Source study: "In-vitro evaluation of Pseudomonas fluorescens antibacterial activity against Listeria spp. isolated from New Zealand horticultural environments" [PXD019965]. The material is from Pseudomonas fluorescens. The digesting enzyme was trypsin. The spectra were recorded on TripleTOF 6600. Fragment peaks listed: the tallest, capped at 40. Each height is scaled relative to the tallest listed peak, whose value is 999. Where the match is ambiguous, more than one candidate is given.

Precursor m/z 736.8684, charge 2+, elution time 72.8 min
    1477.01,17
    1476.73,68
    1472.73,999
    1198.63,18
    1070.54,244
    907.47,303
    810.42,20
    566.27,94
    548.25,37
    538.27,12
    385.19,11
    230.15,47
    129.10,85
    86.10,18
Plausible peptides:
* [Acetyl]-MTKYPMTVQGFK (prob. 0.90)
Monoisotopic mass: 1471.7203 Da
Intensity explained: 92%
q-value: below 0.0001
Species: Pseudomonas fluorescens
Order taken from the database: M1-T2, M6-K12
Identified fragments: y(7) = 810.42; y(8) = 907.47; y(9) = 1070.54; y(10) = 1198.63; b(4) = 566.27; y(1)-H2O = 129.10; b(3)-H2O = 385.19; b(4)-H2O = 548.25; a(4) = 538.27; precursor = 1472.73